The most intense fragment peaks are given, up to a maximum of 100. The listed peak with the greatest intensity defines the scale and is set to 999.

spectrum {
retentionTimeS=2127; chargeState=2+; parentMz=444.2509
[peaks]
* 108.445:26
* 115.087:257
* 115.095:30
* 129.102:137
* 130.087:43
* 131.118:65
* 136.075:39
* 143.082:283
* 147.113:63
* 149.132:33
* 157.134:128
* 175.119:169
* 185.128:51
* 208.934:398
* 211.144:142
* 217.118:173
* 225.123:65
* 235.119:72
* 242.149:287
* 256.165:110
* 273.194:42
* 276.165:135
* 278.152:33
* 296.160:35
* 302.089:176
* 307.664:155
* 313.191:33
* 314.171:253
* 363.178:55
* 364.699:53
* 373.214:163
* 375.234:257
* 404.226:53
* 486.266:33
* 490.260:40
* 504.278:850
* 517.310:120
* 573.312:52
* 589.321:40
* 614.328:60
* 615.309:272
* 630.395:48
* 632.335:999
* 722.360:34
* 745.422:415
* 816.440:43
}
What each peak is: y1 at 175.12; y3 at 375.23; y4 at 504.28; y5 at 632.34; y6 at 745.42; y6²⁺ at 373.21; b2 at 143.08; b3 at 256.17; y4-H2O at 486.27; y5-H2O at 614.33; y5-NH3 at 615.31; y5-H2O²⁺ at 307.66; y6-NH3²⁺ at 364.70; a2 at 115.09; internal AI-CO at 157.13; internal AI at 185.13; internal IQ at 242.15
Peptide: AAIQESLR
Match confidence: 0.99
Calculated mass: 886.4872 Da
Precursor mass error: +0.0 ppm
Intensity explained: 65%
Bonds covered: 5 of 7
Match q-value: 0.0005
Protein: Vacuolar protein sorting-associated protein 27 (VPS27, P40343)
Position in protein: 308-315
Species: Saccharomyces cerevisiae
Precursor neutral mass: 886.487 Da
Order not fixed by the main ion series: S6-L7

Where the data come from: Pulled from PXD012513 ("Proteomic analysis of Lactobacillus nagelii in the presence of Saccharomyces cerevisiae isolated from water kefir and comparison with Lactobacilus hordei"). Recorded for this sample: organism: Liquorilactobacillus hordei; strain: TMW 1.1822; material: whole culture cells; treatment: none (single culture); time: 10 hour; medium: water kefir medium. The proteins were cleaved with trypsin. The spectra come from Q Exactive HF, and fragmentation was by HCD.